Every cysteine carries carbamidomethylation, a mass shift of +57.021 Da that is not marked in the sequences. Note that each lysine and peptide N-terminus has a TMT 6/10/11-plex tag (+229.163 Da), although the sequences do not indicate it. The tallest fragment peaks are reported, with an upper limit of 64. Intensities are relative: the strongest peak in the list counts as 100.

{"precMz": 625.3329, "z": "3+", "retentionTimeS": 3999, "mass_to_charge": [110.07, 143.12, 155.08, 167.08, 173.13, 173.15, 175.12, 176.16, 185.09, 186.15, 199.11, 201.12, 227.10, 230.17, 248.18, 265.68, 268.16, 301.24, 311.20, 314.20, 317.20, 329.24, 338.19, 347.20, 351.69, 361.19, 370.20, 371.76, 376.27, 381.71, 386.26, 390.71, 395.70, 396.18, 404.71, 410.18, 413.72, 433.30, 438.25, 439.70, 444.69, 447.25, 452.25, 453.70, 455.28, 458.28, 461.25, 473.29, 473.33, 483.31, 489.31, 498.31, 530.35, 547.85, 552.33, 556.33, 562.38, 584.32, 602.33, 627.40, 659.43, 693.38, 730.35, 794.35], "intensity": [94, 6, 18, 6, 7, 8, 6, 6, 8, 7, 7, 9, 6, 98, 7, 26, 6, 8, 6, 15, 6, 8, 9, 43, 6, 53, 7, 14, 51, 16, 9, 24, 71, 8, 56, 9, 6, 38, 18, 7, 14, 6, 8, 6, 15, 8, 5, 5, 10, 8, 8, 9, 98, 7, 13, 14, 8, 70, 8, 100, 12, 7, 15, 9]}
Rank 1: VGSEHS[Phospho]LLDPPGK (0.55) / VGS[Phospho]EHSLLDPPGK (0.45)
The fragments leave the site open.
From protein: Erbin (ERBIN, Q96RT1); Precursor neutral mass: 1872.977 Da
Annotated peaks under the best match:
627.40  y4
530.35  y3
230.17  intact tag
110.07  imm H
584.32  b4-18
404.71  b6-98(2+)
361.19  b5-18(2+)
376.27  y1
433.30  y2
265.68  y3(2+)
155.08  internal PG
314.20  y4(2+)
455.28  b3-18
444.69  b6-18(2+)
386.26  b2
301.24  a1
329.24  b1
602.33  b4
370.20  b5(2+)
453.70  b6(2+)
461.25  b7-98(2+)
473.29  b3

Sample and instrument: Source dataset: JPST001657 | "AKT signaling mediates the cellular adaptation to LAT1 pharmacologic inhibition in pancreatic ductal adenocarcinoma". Sample species: Homo sapiens. The enzyme used for digestion was trypsin. The instrument in this experiment was Q Exactive.